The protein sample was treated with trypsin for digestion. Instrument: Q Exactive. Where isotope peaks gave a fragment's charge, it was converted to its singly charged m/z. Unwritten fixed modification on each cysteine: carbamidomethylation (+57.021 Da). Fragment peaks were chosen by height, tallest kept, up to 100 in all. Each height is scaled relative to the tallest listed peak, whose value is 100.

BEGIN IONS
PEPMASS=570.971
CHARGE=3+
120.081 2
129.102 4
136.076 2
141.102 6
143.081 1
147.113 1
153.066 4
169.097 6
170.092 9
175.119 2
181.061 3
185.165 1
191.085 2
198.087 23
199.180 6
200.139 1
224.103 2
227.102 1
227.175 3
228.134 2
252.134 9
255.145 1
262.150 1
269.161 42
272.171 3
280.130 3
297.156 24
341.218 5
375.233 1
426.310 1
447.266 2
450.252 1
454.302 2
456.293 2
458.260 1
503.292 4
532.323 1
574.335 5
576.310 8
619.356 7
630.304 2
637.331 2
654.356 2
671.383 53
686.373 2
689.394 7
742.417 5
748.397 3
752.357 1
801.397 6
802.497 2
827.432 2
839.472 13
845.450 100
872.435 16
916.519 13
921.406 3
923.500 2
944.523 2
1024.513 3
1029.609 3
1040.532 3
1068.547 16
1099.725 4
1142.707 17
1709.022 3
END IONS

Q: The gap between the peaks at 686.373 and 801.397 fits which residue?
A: A difference of 115.024 is observed; it matches aspartate (D), residue mass 115.027.

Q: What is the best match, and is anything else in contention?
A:
#1 KVTEIDDAPAPAQLSR (prob. 0.99)

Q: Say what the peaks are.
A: 175.119 y1; 262.150 y2; 375.233 y3; 503.292 y4; 574.335 y5; 671.383 y6; 742.417 y7; 839.472 y8; 458.260 b4; 686.373 b6; 801.397 b7; 872.435 b8; 1040.532 b10; 654.356 y6-NH3; 297.156 int. PAQ

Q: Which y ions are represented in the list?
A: y1, y2, y3, y4, y5, y6, y7 and y8.

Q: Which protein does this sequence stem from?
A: Casein kinase substrate phosphoprotein PP28 domain-containing protein (NEMVEDRAFT_v1g237021, A7S8B5), residues 99 to 114.

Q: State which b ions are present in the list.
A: b4, b6, b7, b8 and b10.